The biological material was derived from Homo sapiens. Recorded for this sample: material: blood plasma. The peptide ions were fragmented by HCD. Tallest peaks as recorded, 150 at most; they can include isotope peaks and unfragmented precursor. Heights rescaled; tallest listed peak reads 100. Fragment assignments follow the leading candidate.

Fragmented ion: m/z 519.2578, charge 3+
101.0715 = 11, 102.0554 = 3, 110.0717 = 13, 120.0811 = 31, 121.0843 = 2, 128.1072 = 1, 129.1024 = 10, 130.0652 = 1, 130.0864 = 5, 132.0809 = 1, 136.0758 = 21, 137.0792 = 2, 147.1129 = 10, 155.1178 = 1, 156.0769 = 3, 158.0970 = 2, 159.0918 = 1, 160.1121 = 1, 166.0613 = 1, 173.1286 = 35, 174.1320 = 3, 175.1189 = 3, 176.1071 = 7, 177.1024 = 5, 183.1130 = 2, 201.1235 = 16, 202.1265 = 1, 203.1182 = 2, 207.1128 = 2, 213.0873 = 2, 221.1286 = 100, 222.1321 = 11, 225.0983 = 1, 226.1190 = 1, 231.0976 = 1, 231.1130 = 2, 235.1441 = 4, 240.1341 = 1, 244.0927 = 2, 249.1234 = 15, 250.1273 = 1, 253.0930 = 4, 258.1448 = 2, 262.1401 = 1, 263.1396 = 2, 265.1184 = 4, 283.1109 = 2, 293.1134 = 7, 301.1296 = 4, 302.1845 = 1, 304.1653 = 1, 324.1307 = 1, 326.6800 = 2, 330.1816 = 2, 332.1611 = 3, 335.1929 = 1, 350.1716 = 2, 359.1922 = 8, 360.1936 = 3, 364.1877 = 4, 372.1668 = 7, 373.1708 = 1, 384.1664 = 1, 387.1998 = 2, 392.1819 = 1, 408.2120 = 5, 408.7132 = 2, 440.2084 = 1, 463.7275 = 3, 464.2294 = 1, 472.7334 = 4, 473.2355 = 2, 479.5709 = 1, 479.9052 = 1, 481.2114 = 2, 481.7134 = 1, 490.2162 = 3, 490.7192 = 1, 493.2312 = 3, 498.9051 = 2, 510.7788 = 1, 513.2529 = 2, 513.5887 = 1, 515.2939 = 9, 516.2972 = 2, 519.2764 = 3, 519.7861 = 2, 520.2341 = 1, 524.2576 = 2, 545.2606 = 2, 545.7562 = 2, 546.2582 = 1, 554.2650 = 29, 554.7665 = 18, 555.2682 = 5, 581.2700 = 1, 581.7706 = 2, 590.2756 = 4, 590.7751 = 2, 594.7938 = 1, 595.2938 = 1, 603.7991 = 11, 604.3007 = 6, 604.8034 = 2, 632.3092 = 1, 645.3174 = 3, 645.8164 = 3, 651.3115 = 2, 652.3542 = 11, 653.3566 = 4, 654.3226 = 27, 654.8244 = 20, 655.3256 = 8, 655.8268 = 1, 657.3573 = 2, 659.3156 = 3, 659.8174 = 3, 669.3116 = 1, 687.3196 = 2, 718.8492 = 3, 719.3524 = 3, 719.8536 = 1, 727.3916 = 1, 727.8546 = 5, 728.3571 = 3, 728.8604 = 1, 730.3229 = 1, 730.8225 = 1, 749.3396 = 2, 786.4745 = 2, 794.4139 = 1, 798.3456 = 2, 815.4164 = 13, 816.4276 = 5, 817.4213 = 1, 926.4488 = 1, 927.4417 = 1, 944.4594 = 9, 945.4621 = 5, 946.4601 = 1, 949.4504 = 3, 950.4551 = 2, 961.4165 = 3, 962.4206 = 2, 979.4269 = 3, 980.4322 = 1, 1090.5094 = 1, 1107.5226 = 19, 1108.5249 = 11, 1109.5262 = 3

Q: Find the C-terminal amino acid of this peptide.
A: Residue: lysine (K).

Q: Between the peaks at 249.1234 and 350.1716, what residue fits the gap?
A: The match is threonine (T): gap 101.0482, residue mass 101.0477.

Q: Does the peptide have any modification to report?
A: None.

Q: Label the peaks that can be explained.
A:
* 147.11 = y_1
* 262.14 = y_2
* 359.19 = y_3
* 515.29 = y_4
* 652.35 = y_5
* 326.68 = y_5++
* 815.42 = y_6
* 408.21 = y_6++
* 944.46 = y_7
* 472.73 = y_7++
* 1107.52 = y_8
* 554.27 = y_8++
* 603.80 = y_9++
* 654.32 = y_10++
* 727.85 = y_11++
* 249.12 = b_2
* 350.17 = b_3
* 129.10 = y_1-H2O
* 130.09 = y_1-NH3
* 926.45 = y_7-H2O
* 463.73 = y_7-H2O++
* 545.26 = y_8-H2O++
* 594.79 = y_9-H2O++
* 645.32 = y_10-H2O++
* 645.82 = y_10-NH3++
* 718.85 = y_11-H2O++
* 231.11 = b_2-H2O
* 332.16 = b_3-H2O
* 221.13 = a_2
* 513.25 = parent-H2O+++
* 173.13 = internal TV-CO
* 183.11 = internal TV-H2O
* 201.12 = internal TV
* 213.09 = internal PD
* 235.14 = internal VY-CO
* 263.14 = internal VY
* 265.12 = internal YE-CO
* 293.11 = internal YE
* 301.13 = internal YH
* 364.19 = internal TVY
* 392.18 = internal VYE
* 493.23 = internal TVYE
* 102.06 = E immonium
* 110.07 = H immonium
* 120.08 = F immonium
* 136.08 = Y immonium
* 121.08 = F immonium M+1
* 137.08 = Y immonium M+1
* 174.13 = internal TV-CO M+1
* 202.13 = internal TV M+1
* 222.13 = a_2 M+1
* 250.13 = b_2 M+1
* 360.19 = y_3 M+1
* 408.71 = y_6++ M+1
* 464.23 = y_7-H2O++ M+1
* 473.24 = y_7++ M+1
* 513.59 = parent-H2O+++ M+1
* 516.30 = y_4 M+1
* 554.77 = y_8++ M+1
* 555.27 = y_8++ M+2
* 595.29 = y_9-H2O++ M+1
* 604.30 = y_9++ M+1
* 604.80 = y_9++ M+2
* 653.36 = y_5 M+1
* 654.82 = y_10++ M+1
* 655.33 = y_10++ M+2
* 655.83 = y_10++ M+3
* 719.35 = y_11-H2O++ M+1
* 719.85 = y_11-H2O++ M+2
* 728.36 = y_11++ M+1
* 728.86 = y_11++ M+2
* 945.46 = y_7 M+1
* 946.46 = y_7 M+2
* 1108.52 = y_8 M+1
* 1109.53 = y_8 M+2

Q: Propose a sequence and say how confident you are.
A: TFTVYEYHRPDK 0.99

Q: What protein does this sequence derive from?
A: Complement C5 (C5, P01031), residues 1492 to 1503.

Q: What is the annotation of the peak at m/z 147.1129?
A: Identity of m/z 147.1129: y_1 - the last residue (K), charge 1+.

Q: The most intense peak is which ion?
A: At m/z 221.1286: a_2, corresponding to the first 2 residues (TF), charge 1+, minus CO.